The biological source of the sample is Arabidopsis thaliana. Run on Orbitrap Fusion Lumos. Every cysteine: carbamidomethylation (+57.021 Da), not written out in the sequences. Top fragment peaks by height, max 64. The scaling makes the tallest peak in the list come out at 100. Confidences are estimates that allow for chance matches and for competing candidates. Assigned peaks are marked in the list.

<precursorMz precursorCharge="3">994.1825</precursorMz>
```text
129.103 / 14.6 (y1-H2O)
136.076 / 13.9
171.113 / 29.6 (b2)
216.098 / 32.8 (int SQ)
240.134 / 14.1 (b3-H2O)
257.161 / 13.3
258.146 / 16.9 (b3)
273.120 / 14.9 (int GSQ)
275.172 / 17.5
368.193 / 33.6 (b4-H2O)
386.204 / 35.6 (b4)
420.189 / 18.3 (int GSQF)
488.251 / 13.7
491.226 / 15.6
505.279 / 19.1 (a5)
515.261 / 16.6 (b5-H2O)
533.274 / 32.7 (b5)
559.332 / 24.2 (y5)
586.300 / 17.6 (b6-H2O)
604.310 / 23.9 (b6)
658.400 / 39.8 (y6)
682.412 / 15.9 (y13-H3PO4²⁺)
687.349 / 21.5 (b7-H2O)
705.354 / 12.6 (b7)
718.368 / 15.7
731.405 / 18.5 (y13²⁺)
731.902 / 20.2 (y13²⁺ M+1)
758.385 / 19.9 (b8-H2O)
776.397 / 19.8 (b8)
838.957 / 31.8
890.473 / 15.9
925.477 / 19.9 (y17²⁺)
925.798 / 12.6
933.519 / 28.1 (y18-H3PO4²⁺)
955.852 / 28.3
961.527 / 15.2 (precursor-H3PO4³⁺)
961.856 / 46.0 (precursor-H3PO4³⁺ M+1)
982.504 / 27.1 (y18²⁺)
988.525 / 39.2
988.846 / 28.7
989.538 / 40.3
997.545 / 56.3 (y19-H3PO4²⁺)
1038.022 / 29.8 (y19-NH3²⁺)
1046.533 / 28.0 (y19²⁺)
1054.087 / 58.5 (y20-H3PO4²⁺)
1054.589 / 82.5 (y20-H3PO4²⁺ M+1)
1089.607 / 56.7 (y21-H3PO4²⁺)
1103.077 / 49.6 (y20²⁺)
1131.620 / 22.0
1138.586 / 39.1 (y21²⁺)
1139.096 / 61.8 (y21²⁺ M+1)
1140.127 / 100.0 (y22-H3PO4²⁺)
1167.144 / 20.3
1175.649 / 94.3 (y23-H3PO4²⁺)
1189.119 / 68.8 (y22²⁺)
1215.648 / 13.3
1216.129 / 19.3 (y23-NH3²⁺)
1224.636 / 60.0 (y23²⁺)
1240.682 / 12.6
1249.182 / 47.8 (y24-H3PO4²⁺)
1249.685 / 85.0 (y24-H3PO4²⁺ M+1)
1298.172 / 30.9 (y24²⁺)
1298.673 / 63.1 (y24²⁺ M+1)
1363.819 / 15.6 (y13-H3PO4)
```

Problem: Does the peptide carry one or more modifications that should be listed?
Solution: Yes. Modification(s): phosphorylation on T22.

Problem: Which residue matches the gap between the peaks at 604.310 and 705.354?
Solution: The separation is 101.044, consistent with threonine (T) at residue mass 101.048.

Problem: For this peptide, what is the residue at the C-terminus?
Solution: Lysine (K).

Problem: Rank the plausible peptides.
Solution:
1) LGSQFATAIQNASETPKVQVAT[+79.9663]VRGQAK	confident, 98%

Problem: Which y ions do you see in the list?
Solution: y5, y6, y13, y17, y18, y19, y20, y21, y22, y23 and y24.

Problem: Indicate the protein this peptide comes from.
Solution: Protein PLASTID TRANSCRIPTIONALLY ACTIVE 16, chloroplastic (PTAC16, Q9STF2), residues 430 to 457.

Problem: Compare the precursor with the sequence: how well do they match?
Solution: The error is +2.6 ppm relative to the theoretical m/z of 994.1799.

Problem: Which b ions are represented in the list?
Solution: b2, b3, b4, b5, b6, b7 and b8.